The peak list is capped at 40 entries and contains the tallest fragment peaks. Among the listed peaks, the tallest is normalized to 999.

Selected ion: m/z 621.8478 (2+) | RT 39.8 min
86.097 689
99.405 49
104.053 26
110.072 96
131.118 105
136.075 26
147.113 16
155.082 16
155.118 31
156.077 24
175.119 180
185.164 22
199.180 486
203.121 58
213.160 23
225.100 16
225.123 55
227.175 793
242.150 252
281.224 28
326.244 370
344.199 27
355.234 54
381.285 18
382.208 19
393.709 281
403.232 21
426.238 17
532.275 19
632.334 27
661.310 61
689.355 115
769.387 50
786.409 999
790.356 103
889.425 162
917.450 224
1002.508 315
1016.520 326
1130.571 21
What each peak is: 175.119: y1 | 632.334: y6 | 689.355: y7 | 786.409: y8 | 393.709: y8^2 | 917.450: y9 | 1016.520: y10 | 227.175: b2 | 326.244: b3 | 769.387: y8-NH3 | 199.180: a2 | 155.082: int. PG | 185.164: int. IV-CO | 213.160: int. IV | 344.199: int. IVM | 382.208: int. PGGGI | 86.097: imm L/I | 104.053: imm M
Top candidate: IIVMPGGGITER, 0.99
PTMs: none
Molecular formula: C54H95N15O16S
Theoretical neutral mass: 1241.6802 Da
Share of listed intensity explained: 75%
Precursor neutral mass: 1241.681 Da
Order not shown by the fragments: G7-E11

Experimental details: In terms of species, the sample is from Xenopus laevis. Digestion of the proteins employed trypsin. Data acquired on Q Exactive Plus.